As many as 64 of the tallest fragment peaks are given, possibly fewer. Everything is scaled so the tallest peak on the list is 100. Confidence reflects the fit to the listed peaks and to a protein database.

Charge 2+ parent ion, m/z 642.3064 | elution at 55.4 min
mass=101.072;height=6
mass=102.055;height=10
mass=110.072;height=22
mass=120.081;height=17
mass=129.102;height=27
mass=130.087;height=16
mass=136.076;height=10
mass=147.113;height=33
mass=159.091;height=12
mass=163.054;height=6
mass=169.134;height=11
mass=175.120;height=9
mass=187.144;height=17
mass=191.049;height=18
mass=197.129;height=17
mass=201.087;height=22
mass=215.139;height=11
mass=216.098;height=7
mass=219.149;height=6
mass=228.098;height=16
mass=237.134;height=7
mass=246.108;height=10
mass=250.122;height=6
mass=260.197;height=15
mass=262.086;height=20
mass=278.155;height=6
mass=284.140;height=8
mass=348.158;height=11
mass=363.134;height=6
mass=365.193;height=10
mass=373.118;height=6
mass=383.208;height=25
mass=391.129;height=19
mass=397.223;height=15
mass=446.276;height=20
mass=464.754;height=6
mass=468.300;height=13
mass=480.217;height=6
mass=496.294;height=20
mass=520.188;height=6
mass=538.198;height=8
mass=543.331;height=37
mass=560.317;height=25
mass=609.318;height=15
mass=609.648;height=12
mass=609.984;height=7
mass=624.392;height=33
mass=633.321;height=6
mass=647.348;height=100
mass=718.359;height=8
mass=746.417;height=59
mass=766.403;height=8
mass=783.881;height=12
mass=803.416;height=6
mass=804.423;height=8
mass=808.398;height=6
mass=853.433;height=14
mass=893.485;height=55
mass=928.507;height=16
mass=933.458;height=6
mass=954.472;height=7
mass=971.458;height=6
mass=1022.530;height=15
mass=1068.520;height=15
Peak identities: [(101.072, "immonium Q"), (102.055, "immonium E"), (120.081, "immonium F"), (163.054, "a2"), (175.120, "y1"), (191.049, "b2"), (262.086, "b3"), (348.158, "int(AEF)"), (363.134, "a4"), (373.118, "b4-H2O"), (391.129, "b4"), (520.188, "b5-H2O"), (538.198, "b5"), (560.317, "y5"), (647.348, "y6"), (746.417, "y7"), (893.485, "y8"), (1022.530, "y9")]
Ranking: {"SCAEFVSGSQLR": "99%"}
Modified residues: none
Intensity explained: 39%
Bond coverage: 7 of 11
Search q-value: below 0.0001
Order taken from the database: S1-C2, G8-L11

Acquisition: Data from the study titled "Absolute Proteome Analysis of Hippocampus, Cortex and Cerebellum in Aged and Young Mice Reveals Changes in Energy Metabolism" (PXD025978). The analysed material came from Mus musculus. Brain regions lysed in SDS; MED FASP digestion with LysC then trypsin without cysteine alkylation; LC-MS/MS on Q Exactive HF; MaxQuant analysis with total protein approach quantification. Experimental condition: strain: C57BL/10J; extract: SDS lysate, MED FASP LysC and trypsin digest. Enzymatic digestion was performed using trypsin. Precursors were fragmented using HCD; instrument: Q Exactive HF.